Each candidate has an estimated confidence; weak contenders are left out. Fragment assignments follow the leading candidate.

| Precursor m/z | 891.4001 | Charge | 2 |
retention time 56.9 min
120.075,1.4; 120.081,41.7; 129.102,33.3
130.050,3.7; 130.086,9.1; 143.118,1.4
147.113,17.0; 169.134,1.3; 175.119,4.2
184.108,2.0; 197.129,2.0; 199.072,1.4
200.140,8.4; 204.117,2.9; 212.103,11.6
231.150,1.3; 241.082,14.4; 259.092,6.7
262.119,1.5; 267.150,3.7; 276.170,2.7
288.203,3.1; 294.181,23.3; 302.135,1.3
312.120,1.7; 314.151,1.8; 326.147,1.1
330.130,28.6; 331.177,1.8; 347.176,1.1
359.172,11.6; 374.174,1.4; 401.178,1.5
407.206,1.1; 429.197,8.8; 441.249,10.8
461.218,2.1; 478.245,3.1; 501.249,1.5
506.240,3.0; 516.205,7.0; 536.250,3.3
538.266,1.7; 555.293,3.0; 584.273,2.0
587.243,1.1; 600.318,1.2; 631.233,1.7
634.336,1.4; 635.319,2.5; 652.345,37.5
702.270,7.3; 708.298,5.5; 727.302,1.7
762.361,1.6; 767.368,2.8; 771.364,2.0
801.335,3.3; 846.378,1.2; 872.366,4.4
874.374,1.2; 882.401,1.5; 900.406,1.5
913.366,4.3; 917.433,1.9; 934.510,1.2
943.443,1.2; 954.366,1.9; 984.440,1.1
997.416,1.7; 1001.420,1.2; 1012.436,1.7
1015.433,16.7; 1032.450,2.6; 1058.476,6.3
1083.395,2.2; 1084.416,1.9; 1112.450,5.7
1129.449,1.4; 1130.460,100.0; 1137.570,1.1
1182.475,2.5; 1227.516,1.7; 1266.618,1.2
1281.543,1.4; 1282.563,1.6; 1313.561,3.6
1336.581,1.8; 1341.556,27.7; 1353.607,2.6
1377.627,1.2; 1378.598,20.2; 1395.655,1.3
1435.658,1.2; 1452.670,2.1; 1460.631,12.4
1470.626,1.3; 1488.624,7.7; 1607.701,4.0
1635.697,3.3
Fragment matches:
147.113	y1+
294.181	y2+
441.249	y3+
555.293	y4+
652.345	y5+
767.368	y6+
882.401	y7+
584.273	y9++
1282.563	y10+
1353.607	y11+
1452.670	y12+
762.361	y13++
130.050	b1+
259.092	b2+
330.130	b3+
429.197	b4+
771.364	b7+
900.406	b8+
1015.433	b9+
1130.460	b10+
1227.516	b11+
1341.556	b12+
1488.624	b13+
1635.697	b14+
129.102	y1-H2O+
130.086	y1-NH3+
276.170	y2-H2O+
538.266	y4-NH3+
635.319	y5-NH3+
1336.581	y11-NH3+
1435.658	y12-NH3+
241.082	b2-H2O+
312.120	b3-H2O+
997.416	b9-H2O+
1112.450	b10-H2O+
1470.626	b13-H2O+
302.135	a3+
1313.561	a12+
1460.631	a13+
1607.701	a14+
184.108	int(PN-CO)
212.103	int(PN)
262.119	int(NF)
359.172	int(PNF)
401.178	int(DRE)
506.240	int(PNFF)
516.205	int(DRED)
120.081	imm. F
Peptide matches:
* (ac)-SEAVADREDDPNFFK (0.99)
Bonds covered: 14 of 14; Protein: Glutamate dehydrogenase 1, mitochondrial (GLUD1, P00367); Protein's organism: Homo sapiens; Measured neutral mass: 1780.786 Da; Residues the ladder does not order: none

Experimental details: Sample source (organism): Homo sapiens. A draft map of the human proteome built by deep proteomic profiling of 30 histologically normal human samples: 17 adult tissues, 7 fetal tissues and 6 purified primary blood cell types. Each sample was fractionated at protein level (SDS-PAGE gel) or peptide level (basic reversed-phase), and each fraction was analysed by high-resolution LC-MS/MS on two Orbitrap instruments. Sample conditions: clinical group: histologically normal; time: adult; material: frontal cortex; extract: basic reversed-phase peptide fractionation; method: basic reversed-phase fractionation, LTQ Orbitrap Elite; fraction: 20. Method used for fragmentation: HCD.